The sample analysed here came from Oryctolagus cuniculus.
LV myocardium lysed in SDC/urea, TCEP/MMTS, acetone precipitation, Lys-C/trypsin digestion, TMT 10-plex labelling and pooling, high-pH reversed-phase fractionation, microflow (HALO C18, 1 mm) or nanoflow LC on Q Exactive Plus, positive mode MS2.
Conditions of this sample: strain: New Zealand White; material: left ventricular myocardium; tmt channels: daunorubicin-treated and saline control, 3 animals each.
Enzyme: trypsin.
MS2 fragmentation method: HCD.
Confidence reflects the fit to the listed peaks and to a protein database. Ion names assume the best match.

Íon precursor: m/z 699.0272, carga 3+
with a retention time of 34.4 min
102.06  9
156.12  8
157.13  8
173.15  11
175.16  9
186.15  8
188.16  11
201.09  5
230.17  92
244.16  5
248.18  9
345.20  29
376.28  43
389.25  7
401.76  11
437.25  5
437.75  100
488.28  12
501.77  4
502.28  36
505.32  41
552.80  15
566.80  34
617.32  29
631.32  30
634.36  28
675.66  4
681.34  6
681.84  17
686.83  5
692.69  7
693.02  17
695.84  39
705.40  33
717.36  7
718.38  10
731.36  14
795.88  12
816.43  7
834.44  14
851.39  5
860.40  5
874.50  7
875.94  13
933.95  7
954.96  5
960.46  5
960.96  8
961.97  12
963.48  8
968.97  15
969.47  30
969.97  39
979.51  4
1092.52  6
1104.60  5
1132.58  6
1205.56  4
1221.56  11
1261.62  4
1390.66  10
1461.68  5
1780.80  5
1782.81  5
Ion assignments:
ion	m/z
immonium E	102.06
EA internal	201.09
intact tag	230.17
y2-H2O++	244.16
b1	345.20
y1	376.28
b4++	437.75
b5++	502.28
y2	505.32
b6++	566.80
b7++	631.32
y3	634.36
b8-H2O++	686.83
prec-H2O+++	693.02
b8++	695.84
y4	705.40
b9++	731.36
b10++	795.88
y5-H2O	816.43
y5	834.44
b11-H2O++	851.39
b11++	860.40
b4	874.50
y11++	875.94
y6	963.48
y7	1092.52
a6	1104.60
b6	1132.58
y8	1221.56
b7	1261.62
b8	1390.66
First choice: (tmt)-DK(tmt)GDEEEEAEEK(tmt)
ID confidence: secure
Other candidates: none
Modifications: a TMT 6/10/11-plex tag on the N-terminus, a TMT 6/10/11-plex tag on K2 and a TMT 6/10/11-plex tag on K12 | Monoisotopic mass: 2094.0573 Da | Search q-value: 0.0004 | Stretches of unproven order: K2-D4